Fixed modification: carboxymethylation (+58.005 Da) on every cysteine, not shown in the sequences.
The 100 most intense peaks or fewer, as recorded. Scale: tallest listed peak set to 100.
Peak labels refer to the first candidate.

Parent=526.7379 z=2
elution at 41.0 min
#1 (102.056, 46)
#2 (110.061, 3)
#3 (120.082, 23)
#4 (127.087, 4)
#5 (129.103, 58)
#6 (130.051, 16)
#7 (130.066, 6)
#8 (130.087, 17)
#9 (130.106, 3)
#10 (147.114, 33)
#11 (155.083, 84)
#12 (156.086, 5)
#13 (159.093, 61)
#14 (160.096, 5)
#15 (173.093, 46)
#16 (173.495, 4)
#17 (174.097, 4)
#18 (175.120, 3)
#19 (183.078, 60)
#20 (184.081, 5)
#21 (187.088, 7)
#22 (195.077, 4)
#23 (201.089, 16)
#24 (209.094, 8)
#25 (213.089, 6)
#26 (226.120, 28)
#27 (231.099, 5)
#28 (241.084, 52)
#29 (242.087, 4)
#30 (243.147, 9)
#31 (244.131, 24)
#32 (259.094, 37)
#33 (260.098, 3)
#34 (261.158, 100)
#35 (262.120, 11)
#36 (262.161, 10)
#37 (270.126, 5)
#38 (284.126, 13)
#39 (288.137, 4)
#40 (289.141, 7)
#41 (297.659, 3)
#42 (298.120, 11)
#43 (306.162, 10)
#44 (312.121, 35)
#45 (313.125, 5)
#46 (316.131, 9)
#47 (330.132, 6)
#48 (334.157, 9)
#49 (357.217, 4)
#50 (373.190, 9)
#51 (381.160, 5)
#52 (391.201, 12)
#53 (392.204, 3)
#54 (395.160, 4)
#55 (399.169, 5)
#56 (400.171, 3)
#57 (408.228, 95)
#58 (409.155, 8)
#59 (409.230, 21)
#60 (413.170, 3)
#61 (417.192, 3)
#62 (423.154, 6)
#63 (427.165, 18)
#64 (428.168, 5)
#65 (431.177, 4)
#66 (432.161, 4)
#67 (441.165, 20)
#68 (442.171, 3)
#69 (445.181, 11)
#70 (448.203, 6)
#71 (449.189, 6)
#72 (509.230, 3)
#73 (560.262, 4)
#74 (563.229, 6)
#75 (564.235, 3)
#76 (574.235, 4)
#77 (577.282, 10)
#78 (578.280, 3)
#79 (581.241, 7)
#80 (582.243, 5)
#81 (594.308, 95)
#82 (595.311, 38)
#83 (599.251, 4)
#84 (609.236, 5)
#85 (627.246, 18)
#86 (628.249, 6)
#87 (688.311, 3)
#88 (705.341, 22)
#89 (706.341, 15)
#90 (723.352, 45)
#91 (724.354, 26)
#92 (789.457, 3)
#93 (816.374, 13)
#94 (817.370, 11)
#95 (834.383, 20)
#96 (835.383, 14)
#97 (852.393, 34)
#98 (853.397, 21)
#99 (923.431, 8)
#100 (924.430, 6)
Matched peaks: 147.114 = y1, 261.158 = y2, 408.228 = y3, 594.308 = y4, 297.659 = y4^2+, 723.352 = y5, 852.393 = y6, 923.431 = y7, 201.089 = b2, 330.132 = b3, 129.103 = y1-H2O, 130.087 = y1-NH3, 243.147 = y2-H2O, 244.131 = y2-NH3, 391.201 = y3-NH3, 577.282 = y4-NH3, 289.141 = y4-NH3^2+, 705.341 = y5-H2O, 834.383 = y6-H2O, 183.078 = b2-H2O, 312.121 = b3-H2O, 441.165 = b4-H2O, 627.246 = b5-H2O, 102.056 = a1, 173.093 = a2, 231.099 = int EE-CO, 241.084 = int EE-H2O, 259.094 = int EE, 262.120 = int FN, 288.137 = int EW-CO, 298.120 = int EW-H2O, 306.162 = int WF-CO, 316.131 = int EW, 334.157 = int WF, 448.203 = int WFN, 120.082 = imm(F), 159.093 = imm(W), 160.096 = imm(W) isotope, 174.097 = a2 isotope, 184.081 = b2-H2O isotope, 242.087 = int EE-H2O isotope, 260.098 = int EE isotope, 262.161 = y2 isotope, 313.125 = b3-H2O isotope, 392.204 = y3-NH3 isotope, 409.230 = y3 isotope, 442.171 = b4-H2O isotope, 578.280 = y4-NH3 isotope, 595.311 = y4 isotope, 628.249 = b5-H2O isotope, 706.341 = y5-H2O isotope, 724.354 = y5 isotope, 835.383 = y6-H2O isotope, 853.397 = y6 isotope, 924.430 = y7 isotope
First choice: EAEEWFNK, 99%
PTMs: none; Calculated mass: 1051.4611 Da; Error: +0.2 ppm; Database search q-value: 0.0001; Order not shown by the fragments: none

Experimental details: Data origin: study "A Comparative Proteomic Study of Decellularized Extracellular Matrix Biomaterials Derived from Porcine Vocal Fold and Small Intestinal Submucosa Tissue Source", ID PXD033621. The sample material stems from Sus scrofa. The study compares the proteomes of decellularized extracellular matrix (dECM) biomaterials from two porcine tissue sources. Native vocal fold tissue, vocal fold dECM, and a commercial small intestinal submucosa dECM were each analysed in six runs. The sample: material: vocal fold; treatment: decellularized. Digestion was done with trypsin. The mass spectrometer was Orbitrap Fusion.